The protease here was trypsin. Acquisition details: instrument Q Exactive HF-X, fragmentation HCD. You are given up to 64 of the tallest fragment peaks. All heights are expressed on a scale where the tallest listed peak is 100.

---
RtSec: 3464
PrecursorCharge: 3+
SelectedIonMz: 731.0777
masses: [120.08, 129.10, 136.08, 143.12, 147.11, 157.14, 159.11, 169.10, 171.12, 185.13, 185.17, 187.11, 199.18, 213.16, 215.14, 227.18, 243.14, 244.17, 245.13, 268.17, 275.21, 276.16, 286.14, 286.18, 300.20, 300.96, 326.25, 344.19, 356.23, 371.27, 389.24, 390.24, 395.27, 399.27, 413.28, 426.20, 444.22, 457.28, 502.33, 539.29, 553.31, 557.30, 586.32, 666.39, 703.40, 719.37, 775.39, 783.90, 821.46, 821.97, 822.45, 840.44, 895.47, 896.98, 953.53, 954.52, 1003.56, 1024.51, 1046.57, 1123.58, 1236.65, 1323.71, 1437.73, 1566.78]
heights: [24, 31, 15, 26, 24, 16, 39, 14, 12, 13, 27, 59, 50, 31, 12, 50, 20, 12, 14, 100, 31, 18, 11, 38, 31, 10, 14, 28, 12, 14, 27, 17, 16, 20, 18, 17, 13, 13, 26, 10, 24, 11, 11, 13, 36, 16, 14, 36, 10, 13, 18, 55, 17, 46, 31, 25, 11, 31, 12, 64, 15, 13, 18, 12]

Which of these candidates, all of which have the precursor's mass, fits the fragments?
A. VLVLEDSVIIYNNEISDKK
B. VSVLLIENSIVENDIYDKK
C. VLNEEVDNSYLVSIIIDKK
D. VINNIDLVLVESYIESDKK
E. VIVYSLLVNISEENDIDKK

Option B, VSVLLIENSIVENDIYDKK.

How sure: confident
Peak labels: 129.10 [y1-H2O], 136.08 [imm(Y)], 147.11 [y1], 159.11 [a2], 169.10 [b2-H2O], 185.17 [VL-CO internal], 187.11 [b2], 199.18 [LL-CO internal], 213.16 [VL internal], 215.14 [IE-CO internal], 227.18 [LL internal], 243.14 [IE internal], 268.17 [b3-H2O], 275.21 [y2], 286.18 [b3], 300.20 [SVL internal], 326.25 [VLL internal], 356.23 [LIE internal], 371.27 [a4], 390.24 [y3], 399.27 [b4], 413.28 [SVLL internal], 444.22 [IENS internal], 553.31 [y4], 666.39 [y5], 719.37 [y12++], 775.39 [y13-NH3++], 783.90 [y13++], 840.44 [y14++], 895.47 [y7], 896.98 [y15++], 953.53 [y16++], 1024.51 [y8], 1046.57 [y18++], 1123.58 [y9], 1236.65 [y10], 1323.71 [y11], 1437.73 [y12], 1566.78 [y13]